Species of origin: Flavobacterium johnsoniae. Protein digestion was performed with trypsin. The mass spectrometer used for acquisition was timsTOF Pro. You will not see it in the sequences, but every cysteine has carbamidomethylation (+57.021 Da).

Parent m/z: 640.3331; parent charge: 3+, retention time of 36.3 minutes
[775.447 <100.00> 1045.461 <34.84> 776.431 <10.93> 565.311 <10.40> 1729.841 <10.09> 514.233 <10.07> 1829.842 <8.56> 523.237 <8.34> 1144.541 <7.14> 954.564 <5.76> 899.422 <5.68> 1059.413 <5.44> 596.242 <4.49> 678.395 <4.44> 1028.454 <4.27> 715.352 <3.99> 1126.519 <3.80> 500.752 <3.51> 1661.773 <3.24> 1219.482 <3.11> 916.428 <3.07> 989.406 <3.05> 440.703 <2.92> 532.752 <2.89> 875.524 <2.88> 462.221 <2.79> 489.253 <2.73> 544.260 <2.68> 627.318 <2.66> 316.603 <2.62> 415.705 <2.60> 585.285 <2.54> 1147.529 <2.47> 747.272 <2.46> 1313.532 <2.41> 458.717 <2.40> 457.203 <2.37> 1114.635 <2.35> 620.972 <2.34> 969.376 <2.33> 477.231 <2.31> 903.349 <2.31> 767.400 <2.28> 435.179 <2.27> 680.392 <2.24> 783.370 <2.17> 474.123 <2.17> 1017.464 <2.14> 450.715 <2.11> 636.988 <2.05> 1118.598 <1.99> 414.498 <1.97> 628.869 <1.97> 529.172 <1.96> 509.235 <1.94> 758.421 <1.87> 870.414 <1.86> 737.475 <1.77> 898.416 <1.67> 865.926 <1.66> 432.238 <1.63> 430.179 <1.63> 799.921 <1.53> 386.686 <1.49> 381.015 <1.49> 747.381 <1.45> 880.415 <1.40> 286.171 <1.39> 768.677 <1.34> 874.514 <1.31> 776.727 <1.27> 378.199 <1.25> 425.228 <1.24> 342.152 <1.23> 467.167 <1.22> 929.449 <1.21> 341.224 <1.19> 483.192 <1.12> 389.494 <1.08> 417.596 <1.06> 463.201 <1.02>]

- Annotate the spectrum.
  775.447 y6; 1045.461 b10; 565.311 y4; 514.233 b10-H2O^2+; 523.237 b10^2+; 1144.541 b11; 678.395 y5; 1028.454 b10-NH3; 715.352 b6; 1126.519 b11-H2O; 916.428 b9; 489.253 b4; 458.717 b9^2+; 758.421 y6-NH3; 898.416 b9-H2O; 432.238 b3; 386.686 b7^2+; 874.514 y7

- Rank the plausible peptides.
  RQFGPEGGSEVPILNYR, probability 99%

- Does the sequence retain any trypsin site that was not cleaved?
  1 skipped, after R1.

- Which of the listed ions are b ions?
  b3, b4, b6, b7, b9, b10 and b11.

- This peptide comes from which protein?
  acyl-CoA oxidase (BKM63_15285, A0A1J7BR74), residues 443 to 459 (other genes whose proteins hold it: 1).